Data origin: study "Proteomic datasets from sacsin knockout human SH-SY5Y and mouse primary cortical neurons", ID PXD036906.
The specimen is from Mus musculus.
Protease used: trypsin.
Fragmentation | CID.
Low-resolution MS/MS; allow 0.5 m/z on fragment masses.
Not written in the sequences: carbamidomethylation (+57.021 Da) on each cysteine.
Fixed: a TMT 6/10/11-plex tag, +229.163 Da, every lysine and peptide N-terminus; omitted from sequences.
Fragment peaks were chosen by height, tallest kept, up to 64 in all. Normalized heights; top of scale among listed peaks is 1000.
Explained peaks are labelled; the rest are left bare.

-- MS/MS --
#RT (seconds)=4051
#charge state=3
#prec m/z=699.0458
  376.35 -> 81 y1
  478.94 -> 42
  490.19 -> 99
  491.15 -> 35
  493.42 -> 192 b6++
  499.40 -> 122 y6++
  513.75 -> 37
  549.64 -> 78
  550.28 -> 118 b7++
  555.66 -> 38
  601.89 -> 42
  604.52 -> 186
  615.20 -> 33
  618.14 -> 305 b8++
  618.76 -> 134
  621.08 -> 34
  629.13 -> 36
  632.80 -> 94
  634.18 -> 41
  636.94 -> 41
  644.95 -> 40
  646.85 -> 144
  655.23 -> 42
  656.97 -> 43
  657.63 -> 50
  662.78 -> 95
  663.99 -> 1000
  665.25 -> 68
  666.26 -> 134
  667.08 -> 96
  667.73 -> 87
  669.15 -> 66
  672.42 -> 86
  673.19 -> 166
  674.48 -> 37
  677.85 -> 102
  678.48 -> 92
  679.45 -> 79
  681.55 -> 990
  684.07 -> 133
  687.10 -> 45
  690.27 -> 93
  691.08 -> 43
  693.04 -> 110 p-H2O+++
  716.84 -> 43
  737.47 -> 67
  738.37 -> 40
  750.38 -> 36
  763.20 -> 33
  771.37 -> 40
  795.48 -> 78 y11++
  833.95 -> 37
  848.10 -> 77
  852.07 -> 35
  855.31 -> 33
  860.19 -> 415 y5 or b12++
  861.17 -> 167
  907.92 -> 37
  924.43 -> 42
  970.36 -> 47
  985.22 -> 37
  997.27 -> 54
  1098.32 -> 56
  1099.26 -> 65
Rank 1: YLDNIHLHPEEEK
Confidence: 99%
Elemental formula: C89[13C]8H149N21[15N]2O28
Calculated monoisotopic mass: 2094.1151 Da
Error: +0.2 ppm
Bonds covered: 5 of 12
Taxon: Mus musculus
Measured neutral mass: 2094.116 Da
Order not fixed by the main ion series: Y1-L2, D3-H6, P9-E12